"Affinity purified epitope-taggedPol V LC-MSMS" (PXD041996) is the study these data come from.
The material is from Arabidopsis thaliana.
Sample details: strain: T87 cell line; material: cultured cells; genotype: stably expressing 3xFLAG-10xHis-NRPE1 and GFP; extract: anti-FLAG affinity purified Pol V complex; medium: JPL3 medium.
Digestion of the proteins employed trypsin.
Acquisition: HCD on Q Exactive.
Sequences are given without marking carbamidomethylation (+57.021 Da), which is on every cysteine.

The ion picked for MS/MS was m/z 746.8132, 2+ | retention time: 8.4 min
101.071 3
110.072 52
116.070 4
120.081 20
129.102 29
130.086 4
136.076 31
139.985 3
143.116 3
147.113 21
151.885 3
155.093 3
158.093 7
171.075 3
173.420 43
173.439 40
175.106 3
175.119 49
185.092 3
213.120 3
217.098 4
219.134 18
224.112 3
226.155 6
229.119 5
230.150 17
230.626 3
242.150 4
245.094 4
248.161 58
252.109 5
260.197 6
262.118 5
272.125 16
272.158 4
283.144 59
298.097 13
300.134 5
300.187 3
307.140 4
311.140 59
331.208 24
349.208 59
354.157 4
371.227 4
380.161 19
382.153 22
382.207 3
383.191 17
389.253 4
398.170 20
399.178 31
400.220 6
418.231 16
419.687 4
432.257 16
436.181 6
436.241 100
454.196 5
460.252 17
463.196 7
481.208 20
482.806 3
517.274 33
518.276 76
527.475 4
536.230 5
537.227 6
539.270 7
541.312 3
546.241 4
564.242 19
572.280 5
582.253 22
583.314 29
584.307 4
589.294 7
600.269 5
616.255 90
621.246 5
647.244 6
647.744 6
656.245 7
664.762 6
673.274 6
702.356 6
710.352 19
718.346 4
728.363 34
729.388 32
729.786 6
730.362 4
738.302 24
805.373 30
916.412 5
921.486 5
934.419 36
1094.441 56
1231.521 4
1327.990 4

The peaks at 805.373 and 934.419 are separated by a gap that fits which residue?
Observed 129.046, residue mass 129.043, matched to glutamate (E).

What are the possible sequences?
FNHCESEEEGVR
Estimated probability: 0.99

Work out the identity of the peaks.
110.072 [immonium H] | 120.081 [immonium F] | 158.093 [y1-NH3] | 175.119 [y1] | 245.094 [b2-NH3] | 262.118 [b2] | 331.208 [y3] | 382.153 [b3-NH3] | 399.178 [b3] | 460.252 [y4] | 589.294 [y5] | 616.255 [y10++] | 664.762 [y11-NH3++] | 673.274 [y11++] | 718.346 [y6] | 738.302 [precursor-NH3++] | 805.373 [y7] | 916.412 [y8-H2O] | 934.419 [y8] | 1094.441 [y9]

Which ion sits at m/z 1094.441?
The m/z 1094.441 peak is y9, meaning the last 9 residues (CESEEEGVR), charge 1+.

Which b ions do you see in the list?
b2 and b3.